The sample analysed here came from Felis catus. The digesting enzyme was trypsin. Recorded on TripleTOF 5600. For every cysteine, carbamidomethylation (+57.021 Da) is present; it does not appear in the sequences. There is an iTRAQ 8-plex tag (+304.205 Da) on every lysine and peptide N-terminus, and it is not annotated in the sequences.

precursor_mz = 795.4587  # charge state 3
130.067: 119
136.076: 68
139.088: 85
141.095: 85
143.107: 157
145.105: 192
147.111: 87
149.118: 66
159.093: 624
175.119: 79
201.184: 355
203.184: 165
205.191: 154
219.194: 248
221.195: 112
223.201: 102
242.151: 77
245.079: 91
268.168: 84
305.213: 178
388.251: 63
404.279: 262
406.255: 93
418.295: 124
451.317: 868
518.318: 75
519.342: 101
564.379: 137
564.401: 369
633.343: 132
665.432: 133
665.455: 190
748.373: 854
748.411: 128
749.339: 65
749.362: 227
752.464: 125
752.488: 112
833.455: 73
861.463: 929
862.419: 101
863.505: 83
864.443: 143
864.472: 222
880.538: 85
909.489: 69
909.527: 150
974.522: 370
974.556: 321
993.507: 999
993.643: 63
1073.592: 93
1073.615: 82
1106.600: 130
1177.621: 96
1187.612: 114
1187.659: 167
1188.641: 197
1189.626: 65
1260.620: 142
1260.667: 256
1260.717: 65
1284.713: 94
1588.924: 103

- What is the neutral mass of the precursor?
  The calculation (m/z − 1.00728) × 3 returns 2383.354 Da.

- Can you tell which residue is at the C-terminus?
  Lysine, i.e. K.

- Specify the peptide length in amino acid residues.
  The peptide is 16 residues long.

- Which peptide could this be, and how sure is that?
  TLTEDEIATILQSTLK
Conf.: 0.99

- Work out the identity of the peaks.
  993.507 (b6) | 451.317 (y1) | 564.401 (y2) | 1260.667 (b9-H2O) | 864.472 (b5) | 665.455 (y3) | 305.213 (tag ion) | 1106.600 (b7) | 752.464 (y11-NH3^2) | 752.488 (y4) | 519.342 (b2) | 1177.621 (b8) | 406.255 (b1) | 880.538 (y5) | 863.505 (y5-NH3) | 993.643 (y6)

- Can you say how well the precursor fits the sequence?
  From the calculated m/z, 795.4630, an error of -5.4 ppm follows.